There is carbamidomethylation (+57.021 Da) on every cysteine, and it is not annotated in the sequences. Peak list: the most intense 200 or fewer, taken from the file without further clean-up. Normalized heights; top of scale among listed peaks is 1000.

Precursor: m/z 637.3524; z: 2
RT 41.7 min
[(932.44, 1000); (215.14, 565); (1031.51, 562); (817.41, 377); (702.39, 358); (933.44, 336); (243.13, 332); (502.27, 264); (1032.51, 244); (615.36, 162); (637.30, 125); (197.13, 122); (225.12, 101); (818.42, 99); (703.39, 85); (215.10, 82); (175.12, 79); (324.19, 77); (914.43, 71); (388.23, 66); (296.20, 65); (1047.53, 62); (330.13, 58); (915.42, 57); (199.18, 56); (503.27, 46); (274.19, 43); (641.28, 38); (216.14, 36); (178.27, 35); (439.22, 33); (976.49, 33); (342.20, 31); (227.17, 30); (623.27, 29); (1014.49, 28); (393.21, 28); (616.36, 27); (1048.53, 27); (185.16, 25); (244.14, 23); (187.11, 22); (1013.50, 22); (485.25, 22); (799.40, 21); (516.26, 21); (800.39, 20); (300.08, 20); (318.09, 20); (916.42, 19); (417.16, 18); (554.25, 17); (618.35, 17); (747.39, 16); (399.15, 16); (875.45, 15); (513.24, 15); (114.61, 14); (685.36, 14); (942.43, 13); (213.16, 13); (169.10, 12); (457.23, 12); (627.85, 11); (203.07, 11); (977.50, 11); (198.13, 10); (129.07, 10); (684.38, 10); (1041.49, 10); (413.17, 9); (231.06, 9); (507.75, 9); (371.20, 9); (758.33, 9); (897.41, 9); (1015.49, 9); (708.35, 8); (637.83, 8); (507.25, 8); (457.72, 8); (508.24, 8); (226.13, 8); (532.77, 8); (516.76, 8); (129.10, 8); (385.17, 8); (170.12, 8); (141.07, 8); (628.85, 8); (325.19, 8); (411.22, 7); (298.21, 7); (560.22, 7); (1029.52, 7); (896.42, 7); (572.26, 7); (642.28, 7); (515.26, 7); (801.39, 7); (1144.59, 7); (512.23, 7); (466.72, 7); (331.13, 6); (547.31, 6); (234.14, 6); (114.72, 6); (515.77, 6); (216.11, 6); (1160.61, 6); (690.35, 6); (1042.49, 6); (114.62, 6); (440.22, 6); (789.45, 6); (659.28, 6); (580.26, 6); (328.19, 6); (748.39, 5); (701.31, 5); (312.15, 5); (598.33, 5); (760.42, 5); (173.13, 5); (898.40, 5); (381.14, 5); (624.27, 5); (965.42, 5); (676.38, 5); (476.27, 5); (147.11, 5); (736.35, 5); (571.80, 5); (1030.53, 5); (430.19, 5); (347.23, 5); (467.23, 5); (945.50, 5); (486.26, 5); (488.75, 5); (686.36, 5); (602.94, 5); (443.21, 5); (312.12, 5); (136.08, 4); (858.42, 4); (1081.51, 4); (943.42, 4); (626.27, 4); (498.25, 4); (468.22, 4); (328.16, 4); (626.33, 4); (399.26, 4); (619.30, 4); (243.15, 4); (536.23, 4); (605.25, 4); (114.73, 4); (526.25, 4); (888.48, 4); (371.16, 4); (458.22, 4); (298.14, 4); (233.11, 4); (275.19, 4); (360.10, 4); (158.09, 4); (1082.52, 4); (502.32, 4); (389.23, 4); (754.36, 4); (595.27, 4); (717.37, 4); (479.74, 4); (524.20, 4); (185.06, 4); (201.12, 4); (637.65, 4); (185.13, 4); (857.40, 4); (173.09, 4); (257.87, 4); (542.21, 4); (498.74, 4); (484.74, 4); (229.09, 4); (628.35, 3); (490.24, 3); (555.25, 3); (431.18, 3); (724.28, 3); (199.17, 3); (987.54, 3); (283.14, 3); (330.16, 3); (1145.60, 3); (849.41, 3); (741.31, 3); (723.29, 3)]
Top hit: LLATQEAAELSK (strong)
PTMs: none
Chemical formula: C55H96N14O20
Explained intensity: 5%
Neutral mass: 1272.690 Da
Order not fixed by the main ion series: none
Peak annotations: 129.10 (y1-H2O), 147.11 (y1), 199.18 (a2), 227.17 (b2), 234.14 (y2), 298.21 (b3), 347.23 (y3), 399.26 (b4), 476.27 (y4), 479.74 (y9-H2O++), 488.75 (y9++), 515.26 (y10-H2O++), 515.77 (y10-H2O++ isotope), 547.31 (y5), 571.80 (y11-H2O++), 618.35 (y6), 747.39 (y7), 748.39 (y7 isotope), 858.42 (y8-NH3), 875.45 (y8), 976.49 (y9), 977.50 (y9 isotope), 1029.52 (y10-H2O), 1030.53 (y10-H2O isotope), 1047.53 (y10), 1048.53 (y10 isotope), 1160.61 (y11)
Probably co-isolated: ELVDDSINNVR [z=2] - 175.12 (y1), 243.13 (b2), 274.19 (y2), 342.20 (b3), 388.23 (y3), 457.23 (b4), 502.27 (y4), 572.26 (b5), 615.36 (y5), 702.39 (y6), 817.41 (y7), 932.44 (y8), 1031.51 (y9), 1144.59 (y10)

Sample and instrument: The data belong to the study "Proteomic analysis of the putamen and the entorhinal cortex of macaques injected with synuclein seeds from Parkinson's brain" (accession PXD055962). Experimental condition: organism: Papio (baboon). The proteins had been digested by trypsin. The fragmentation method was HCD, and the measurements were made on Orbitrap Fusion Lumos.